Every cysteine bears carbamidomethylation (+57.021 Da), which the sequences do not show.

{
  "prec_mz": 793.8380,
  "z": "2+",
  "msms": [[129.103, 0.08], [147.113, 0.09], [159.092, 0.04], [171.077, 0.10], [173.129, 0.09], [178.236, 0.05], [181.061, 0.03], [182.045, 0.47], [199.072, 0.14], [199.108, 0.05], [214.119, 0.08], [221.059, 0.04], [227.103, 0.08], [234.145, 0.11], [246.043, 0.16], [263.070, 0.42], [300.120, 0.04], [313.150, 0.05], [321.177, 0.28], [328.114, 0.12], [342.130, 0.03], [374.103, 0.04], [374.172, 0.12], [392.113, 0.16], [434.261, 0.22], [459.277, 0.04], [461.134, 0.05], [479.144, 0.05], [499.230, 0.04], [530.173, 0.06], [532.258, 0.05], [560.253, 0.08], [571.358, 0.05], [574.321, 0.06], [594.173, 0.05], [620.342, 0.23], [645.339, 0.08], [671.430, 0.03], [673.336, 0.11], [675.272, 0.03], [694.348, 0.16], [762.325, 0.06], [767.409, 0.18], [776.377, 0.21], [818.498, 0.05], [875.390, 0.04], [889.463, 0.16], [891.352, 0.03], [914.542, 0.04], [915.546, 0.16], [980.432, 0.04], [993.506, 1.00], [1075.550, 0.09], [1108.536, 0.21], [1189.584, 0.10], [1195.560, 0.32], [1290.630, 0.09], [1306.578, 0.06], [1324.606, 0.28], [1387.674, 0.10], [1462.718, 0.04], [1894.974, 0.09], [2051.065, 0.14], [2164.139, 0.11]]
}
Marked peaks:
147.113,y1 +K
234.145,y2 +S
321.177,y3 +S
434.261,y4 +L
620.342,y5 +W
767.409,y6 +F
993.506,y8 +PE
1108.536,y9 +D
1195.560,y10 +S
1324.606,y11 +E
263.070,b2 +DM[Oxidation]
392.113,b3 +E
479.144,b4 +S
594.173,b5 +D
129.103,y1-H2O
199.072,b2-CH4SO
328.114,b3-CH4SO
374.103,b3-H2O
461.134,b4-H2O
530.173,b5-CH4SO
199.108,internal PE-CO
227.103,internal PE
300.120,internal SDP
342.130,internal DPE
374.172,internal PEF
560.253,internal PEFW
673.336,internal PEFWL
159.092,immonium W
Best candidate: DM[Oxidation]ESDPEFWLSSK (prob. 0.99)
Modified residues: oxidation on M2
Mass error: +0.5 ppm
Backbone bonds with an ion: 10 of 12
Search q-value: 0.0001
Protein: Protein penguin (LOC113492123, A0A7E5VAD4)
Residues: 496-508

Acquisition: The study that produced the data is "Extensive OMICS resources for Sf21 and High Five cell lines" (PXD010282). The study covers Spodoptera frugiperda and Trichoplusia ni. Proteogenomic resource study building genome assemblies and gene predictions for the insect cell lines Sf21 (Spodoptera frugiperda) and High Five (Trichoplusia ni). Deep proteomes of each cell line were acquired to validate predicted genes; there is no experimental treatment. Experimental condition: strain: High Five; material: cells; extract: tryptic peptides, high pH reversed-phase prefractionated; method: MaxQuant Andromeda peak list, HCD FTMS. Digestion was done with trypsin. Fragment m/z values are singly charged equivalents where a charge could be assigned, and as recorded otherwise.